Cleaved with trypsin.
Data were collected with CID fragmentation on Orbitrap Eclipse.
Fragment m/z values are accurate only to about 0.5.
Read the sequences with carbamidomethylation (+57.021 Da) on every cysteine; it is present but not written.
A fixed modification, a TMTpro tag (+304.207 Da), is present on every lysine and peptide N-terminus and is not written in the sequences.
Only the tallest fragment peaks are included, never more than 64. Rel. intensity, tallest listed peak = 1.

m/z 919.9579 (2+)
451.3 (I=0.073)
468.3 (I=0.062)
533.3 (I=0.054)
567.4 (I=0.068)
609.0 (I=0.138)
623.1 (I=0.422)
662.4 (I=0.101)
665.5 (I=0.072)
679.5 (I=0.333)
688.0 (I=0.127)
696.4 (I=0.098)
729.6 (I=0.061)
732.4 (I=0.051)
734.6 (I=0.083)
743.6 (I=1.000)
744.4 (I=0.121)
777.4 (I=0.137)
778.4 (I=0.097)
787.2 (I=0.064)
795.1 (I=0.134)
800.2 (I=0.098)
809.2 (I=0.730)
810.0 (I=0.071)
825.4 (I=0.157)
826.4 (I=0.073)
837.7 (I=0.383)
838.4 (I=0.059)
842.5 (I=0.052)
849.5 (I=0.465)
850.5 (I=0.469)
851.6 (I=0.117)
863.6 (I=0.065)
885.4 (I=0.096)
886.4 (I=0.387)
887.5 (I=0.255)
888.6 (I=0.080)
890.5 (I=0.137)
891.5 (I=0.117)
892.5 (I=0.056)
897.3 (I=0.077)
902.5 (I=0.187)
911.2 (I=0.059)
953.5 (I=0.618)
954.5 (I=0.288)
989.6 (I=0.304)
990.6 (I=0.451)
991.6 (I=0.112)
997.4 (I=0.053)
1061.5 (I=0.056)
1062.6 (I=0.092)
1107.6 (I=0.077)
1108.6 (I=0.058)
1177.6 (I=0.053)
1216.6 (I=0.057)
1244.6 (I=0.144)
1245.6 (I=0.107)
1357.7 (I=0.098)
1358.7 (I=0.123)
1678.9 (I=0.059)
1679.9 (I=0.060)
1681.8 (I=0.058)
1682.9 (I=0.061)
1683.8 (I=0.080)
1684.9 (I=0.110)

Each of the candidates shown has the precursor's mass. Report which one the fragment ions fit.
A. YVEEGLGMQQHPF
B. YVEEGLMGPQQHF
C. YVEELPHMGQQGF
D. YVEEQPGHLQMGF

Selected: D, YVEEQPGHLQMGF.

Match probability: 0.99
Annotated peaks: b1+ = 468.3, b2+ = 567.4, b8++ = 623.1, b9++ = 679.5, b3+ = 696.4, y6+ = 732.4, b10++ = 743.6, b11++ = 809.2, b4+ = 825.4, b4+ isotope = 826.4, b12++ = 837.7, y8+ = 886.4, y8+ isotope = 887.5, parent-H2O++ = 911.2, b5+ = 953.5, b5+ isotope = 954.5, y9-NH3+ = 997.4, b7+ = 1107.6, b7+ isotope = 1108.6, a8+ = 1216.6, b8+ = 1244.6, b8+ isotope = 1245.6, b9+ = 1357.7